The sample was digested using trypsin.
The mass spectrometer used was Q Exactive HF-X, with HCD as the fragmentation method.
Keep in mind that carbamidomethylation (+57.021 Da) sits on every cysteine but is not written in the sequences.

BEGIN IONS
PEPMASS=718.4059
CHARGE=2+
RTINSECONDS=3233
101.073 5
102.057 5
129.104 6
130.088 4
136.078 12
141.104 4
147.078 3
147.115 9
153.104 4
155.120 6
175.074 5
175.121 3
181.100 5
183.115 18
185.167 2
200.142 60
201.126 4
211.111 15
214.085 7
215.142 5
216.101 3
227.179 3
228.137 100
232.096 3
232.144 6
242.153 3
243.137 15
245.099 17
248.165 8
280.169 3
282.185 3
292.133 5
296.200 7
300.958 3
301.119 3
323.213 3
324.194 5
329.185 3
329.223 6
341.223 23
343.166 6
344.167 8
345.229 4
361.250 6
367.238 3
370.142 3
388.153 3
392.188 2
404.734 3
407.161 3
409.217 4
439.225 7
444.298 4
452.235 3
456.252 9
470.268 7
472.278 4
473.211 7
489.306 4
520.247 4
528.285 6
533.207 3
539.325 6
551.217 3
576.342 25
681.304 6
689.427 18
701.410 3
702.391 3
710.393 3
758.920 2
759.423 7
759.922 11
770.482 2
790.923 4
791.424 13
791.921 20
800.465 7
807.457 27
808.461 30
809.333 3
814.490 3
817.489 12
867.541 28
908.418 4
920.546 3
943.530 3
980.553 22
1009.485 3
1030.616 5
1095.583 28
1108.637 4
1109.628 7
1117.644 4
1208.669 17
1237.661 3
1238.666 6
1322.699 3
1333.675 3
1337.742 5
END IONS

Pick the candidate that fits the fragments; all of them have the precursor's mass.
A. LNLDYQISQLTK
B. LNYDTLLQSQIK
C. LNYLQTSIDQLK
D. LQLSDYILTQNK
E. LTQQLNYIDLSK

Option A, LNLDYQISQLTK. Matched ions (b and y): 13 for A, 4 for B, 4 for C, 3 for D and 3 for E.

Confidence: confident, 99%
Peaks accounted for: [(101.07, "immonium Q"), (129.10, "y1-H2O"), (130.09, "y1-NH3"), (136.08, "immonium Y"), (147.12, "y1"), (183.12, "internal-IS-H2O"), (200.14, "a2"), (201.13, "internal-IS"), (211.11, "b2-NH3"), (215.14, "internal-LT"), (216.10, "internal-SQ"), (228.14, "b2"), (242.15, "internal-QI"), (248.17, "y2"), (292.13, "internal-YQ"), (323.21, "b3-H2O"), (324.19, "b3-NH3"), (329.19, "internal-QIS"), (341.22, "b3"), (343.17, "internal-NLD"), (361.25, "y3"), (392.19, "internal-LDY"), (407.16, "internal-DYQ"), (439.23, "b4-NH3"), (456.25, "b4"), (472.28, "y4-NH3"), (489.31, "y4"), (520.25, "internal-LDYQ"), (576.34, "y5"), (689.43, "y6"), (800.47, "y7-NH3"), (817.49, "y7"), (980.55, "y8"), (1095.58, "y9"), (1208.67, "y10")]
Further peaks fit a co-eluting peptide: NLIEVPM(+15.99)VESTIPHEVIGR (3+, m/z 717.06): y1 175.12, y2 232.14, y3 345.23, y4 444.30, b4 470.27, y7 807.46, y8 920.55